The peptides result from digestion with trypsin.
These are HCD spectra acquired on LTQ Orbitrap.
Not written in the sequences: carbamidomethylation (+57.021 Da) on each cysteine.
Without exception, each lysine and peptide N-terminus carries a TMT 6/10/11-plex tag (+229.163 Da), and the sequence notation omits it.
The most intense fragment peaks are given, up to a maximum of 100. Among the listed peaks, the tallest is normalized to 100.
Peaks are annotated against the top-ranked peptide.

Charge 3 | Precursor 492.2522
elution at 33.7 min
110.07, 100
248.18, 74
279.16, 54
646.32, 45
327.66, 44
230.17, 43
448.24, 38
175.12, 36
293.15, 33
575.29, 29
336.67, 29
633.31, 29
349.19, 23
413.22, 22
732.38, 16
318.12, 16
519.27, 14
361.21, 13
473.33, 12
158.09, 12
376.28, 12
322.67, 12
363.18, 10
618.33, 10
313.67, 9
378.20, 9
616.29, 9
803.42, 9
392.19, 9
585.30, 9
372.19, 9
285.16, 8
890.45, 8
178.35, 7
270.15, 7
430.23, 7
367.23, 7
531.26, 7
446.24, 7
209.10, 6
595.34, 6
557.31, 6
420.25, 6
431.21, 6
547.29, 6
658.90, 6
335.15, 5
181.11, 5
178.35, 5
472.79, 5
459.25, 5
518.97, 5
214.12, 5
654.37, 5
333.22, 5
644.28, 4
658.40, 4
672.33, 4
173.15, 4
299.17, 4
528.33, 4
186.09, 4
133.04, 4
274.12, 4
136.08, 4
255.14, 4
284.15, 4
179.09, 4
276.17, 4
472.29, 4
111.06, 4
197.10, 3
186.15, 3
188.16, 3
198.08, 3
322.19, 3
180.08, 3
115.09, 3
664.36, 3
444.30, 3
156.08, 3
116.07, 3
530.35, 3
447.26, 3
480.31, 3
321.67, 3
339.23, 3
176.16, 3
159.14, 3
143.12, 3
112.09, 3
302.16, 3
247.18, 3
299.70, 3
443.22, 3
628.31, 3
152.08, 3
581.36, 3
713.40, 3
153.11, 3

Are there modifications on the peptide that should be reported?
Modifications to report: none.

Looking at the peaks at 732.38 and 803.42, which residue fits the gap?
The two peaks differ by 71.04; this matches alanine (A), residue mass 71.04.

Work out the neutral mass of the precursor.
1473.735 Da [(m/z − 1.00728) × 3].

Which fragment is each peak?
imm(H) at 110.07, imm(R-NH3) at 112.09, imm(C(cam)) at 133.04, y1-NH3 at 158.09, y1 at 175.12, int. NA at 186.09, int. VN at 214.12, tag ion at 230.17, int. LC at 274.12, b3-H2O++ at 284.15, int. AVN at 285.16, b3++ at 293.15, int. NAL at 299.17, y2-NH3 at 318.12, b4-H2O++ at 327.66, a1 at 333.22, y2 at 335.15, b4++ at 336.67, b1 at 361.21, b5-H2O++ at 363.18, b5++ at 372.19, a2 at 420.25, b2-H2O at 430.23, y3-NH3 at 431.21, b2 at 448.24, y4 at 519.27, a3 at 557.31, b3 at 585.30, y5-NH3 at 616.29, y5 at 633.31, b4 at 672.33, y6 at 732.38, y7 at 803.42, y8 at 890.45

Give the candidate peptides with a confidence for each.
MSHSAVNALCR (firm)